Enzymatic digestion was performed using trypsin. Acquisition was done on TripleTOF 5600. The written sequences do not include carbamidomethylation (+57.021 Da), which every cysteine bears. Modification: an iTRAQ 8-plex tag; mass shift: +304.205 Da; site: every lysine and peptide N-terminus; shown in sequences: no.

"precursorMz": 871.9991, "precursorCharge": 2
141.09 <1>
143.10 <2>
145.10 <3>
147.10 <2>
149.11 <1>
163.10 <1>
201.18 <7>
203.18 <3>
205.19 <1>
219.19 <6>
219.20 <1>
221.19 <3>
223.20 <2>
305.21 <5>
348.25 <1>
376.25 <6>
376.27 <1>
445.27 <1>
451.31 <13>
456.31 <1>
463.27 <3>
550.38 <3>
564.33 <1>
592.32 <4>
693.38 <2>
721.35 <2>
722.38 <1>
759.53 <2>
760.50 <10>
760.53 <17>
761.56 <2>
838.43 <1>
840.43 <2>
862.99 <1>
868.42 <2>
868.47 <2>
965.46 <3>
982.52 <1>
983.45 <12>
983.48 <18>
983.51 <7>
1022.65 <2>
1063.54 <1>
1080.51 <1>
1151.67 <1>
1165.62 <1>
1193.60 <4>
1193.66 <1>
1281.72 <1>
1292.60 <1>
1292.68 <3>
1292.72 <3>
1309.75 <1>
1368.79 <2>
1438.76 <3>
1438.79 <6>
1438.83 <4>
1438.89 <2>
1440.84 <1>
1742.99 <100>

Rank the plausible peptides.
{"ASEEFDPLVK": "confident"}

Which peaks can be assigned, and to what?
ion	m/z
a1	348.25
b1	376.25
b2-H2O	445.27
y1	451.31
b2	463.27
y2	550.38
a3	564.33
b3	592.32
b4	721.35
y4	760.53
a5	840.43
p-H2O++	862.99
b5	868.42
b6-H2O	965.46
b6	983.45
b7	1080.51
y7	1151.67
b8	1193.60
b9	1292.68

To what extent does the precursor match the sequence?
That is an error of +7.2 ppm, since the calculated m/z is 871.9929.

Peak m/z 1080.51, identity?
What appears at m/z 1080.51 is b7, namely the first 7 residues (ASEEFDP), charge 1+.

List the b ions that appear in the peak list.
b1, b2, b3, b4, b5, b6, b7, b8 and b9.

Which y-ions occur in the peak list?
y1, y2, y4 and y7.